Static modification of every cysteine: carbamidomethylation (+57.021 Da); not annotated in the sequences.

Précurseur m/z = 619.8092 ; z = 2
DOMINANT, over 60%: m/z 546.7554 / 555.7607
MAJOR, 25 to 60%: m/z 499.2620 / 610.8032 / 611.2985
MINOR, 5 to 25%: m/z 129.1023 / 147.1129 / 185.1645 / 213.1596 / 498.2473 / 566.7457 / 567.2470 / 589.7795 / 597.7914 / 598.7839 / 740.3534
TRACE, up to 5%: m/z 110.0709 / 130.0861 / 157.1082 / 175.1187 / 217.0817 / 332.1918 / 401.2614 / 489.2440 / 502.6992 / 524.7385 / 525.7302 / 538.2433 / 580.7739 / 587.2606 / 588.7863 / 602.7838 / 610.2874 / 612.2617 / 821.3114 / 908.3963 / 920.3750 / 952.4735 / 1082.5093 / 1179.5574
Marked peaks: 147.1129 -> y_1+; 740.3534 -> y_6+; 1082.5093 -> y_9+; 499.2620 -> b_4+; 546.7554 -> b_9++; 129.1023 -> y_1-H2O+; 130.0861 -> y_1-NH3+; 538.2433 -> b_9-NH3++; 610.8032 -> p-H2O++; 611.2985 -> p-NH3++
Proposed peptide: RQVDQLTNDK with a sodium ion in place of a proton (+21.982 Da) (unlocalised) (very low, 30%); or other (medium, 70%)

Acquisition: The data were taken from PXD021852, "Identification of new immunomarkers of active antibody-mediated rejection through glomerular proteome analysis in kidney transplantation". Source species: Homo sapiens. Recorded for this sample: material: laser-microdissected glomeruli from FFPE kidney allograft biopsy. Proteolysis was carried out with trypsin. Tandem mass spectra were obtained on Orbitrap Fusion Lumos.